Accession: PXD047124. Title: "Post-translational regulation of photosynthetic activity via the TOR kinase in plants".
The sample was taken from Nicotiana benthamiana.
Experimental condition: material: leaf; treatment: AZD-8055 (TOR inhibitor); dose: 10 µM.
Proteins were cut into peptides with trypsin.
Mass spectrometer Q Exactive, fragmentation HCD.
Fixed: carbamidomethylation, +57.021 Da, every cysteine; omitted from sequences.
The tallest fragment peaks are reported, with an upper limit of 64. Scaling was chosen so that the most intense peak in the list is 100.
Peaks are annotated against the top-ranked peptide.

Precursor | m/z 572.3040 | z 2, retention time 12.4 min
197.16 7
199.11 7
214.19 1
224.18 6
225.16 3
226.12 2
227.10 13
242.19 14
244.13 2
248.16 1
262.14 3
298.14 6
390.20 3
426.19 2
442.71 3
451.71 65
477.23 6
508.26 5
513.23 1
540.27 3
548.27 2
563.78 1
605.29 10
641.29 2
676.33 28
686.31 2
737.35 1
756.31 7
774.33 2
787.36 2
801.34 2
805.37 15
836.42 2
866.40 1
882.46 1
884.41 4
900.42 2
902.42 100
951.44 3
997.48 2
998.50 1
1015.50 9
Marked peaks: 262.14 = y_2 +DK; 390.20 = y_4 +GA; 477.23 = y_5 +S; 548.27 = y_6 +A; 605.29 = y_7 +G; 676.33 = y_8 +A; 805.37 = y_9 +E; 902.42 = y_10 +P; 451.71 = y_10(2+); 242.19 = b_2 +LK; 882.46 = b_10; 244.13 = y_2-18; 787.36 = y_9-18; 884.41 = y_10-18; 442.71 = y_10-18(2+); 224.18 = b_2-18; 225.16 = b_2-17; 214.19 = a_2; 199.11 = int(PE-28); 227.10 = int(PE); 298.14 = int(PEA); 513.23 = int(PEAGAS)
Interpretation: LKPEAGASGADK 0.75
Precursor neutral mass: 1142.593 Da